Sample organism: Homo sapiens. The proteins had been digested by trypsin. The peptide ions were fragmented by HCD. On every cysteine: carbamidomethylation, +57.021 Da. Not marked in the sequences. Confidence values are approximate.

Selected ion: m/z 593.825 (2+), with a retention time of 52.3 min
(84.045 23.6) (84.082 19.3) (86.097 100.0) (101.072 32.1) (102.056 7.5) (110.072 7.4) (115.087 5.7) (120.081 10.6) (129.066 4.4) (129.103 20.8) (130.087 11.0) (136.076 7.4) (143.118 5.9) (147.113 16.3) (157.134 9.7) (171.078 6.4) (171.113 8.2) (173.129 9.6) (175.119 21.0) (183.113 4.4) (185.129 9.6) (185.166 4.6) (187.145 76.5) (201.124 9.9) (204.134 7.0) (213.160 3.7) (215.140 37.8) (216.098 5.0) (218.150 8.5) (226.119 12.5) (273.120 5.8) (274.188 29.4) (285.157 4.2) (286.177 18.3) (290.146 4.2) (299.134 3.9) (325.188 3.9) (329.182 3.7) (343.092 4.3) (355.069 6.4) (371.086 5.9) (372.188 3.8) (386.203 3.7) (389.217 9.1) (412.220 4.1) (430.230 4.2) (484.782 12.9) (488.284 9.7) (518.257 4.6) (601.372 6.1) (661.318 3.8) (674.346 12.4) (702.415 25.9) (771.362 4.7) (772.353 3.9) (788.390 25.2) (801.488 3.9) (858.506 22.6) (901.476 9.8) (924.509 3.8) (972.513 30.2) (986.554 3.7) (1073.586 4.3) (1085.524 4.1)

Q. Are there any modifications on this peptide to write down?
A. The answer is no.

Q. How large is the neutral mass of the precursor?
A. Computed: 1185.635 Da. Method: (m/z − 1.00728) × 2.

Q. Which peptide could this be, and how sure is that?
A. TIALNGVEDVR
Conf.: confident, 99%

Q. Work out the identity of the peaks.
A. {"86.097": "L/I immonium", "187.145": "a2", "215.140": "b2", "972.513": "y9", "274.188": "y2", "788.390": "y7", "84.045": "E-H2O immonium", "175.119": "y1", "286.177": "b3", "674.346": "y6", "901.476": "y8", "157.134": "internal IA-CO", "185.129": "internal IA", "389.217": "y3", "102.056": "E immonium", "771.362": "y7-NH3", "518.257": "y4", "285.157": "internal LNG", "372.188": "y3-NH3"}
Probably mixed in: LSQGVTLVVDR, 2+, precursor 593.85. Ions: b2 201.124, y2 290.146, b3 329.182, b4 386.203, y4 488.284, y5 601.372, y6 702.415, y7 801.488, y8 858.506